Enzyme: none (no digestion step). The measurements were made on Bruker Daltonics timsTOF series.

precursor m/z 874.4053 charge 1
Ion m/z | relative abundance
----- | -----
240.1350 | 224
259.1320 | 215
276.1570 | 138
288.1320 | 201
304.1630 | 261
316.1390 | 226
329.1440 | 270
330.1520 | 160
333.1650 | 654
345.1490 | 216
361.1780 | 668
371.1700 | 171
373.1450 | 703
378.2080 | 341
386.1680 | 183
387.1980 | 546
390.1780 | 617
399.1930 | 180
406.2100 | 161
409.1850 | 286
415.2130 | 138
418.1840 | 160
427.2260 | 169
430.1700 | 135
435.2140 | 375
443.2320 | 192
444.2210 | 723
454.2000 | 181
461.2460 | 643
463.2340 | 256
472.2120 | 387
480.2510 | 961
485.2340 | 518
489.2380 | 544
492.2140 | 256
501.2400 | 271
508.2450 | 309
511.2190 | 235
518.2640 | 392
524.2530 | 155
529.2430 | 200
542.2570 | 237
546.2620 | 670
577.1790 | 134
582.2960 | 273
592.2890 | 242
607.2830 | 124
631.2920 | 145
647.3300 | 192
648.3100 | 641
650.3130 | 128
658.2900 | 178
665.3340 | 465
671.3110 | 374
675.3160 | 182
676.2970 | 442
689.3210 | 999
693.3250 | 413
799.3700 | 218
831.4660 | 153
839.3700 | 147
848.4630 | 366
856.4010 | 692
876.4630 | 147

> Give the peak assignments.
y2 +FY 329.1440, y3 +G 386.1680, y4 +V 485.2340, y5 +G 542.2570, y6 +F 689.3210, b4 390.1780, b5 +V 489.2380, b6 +G 546.2620, b7 +F 693.3250, b4-NH3 373.1450, b5-NH3 472.2120, b6-NH3 529.2430, b7-H2O 675.3160, b7-NH3 676.2970, a5 461.2460, a6 518.2640, a7 665.3340, parent-H2O 856.4010, int. FGV 304.1630, int. FGVG 361.1780

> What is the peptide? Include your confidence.
GQFGVGFY
Posterior probability: 0.99
Other contenders: none found

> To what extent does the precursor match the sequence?
m/z calculated: 874.4094. Resulting error: -4.7 ppm.

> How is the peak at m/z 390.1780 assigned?
The signal at m/z 390.1780 is annotated b4: the first 4 residues (GQFG), charge 1+.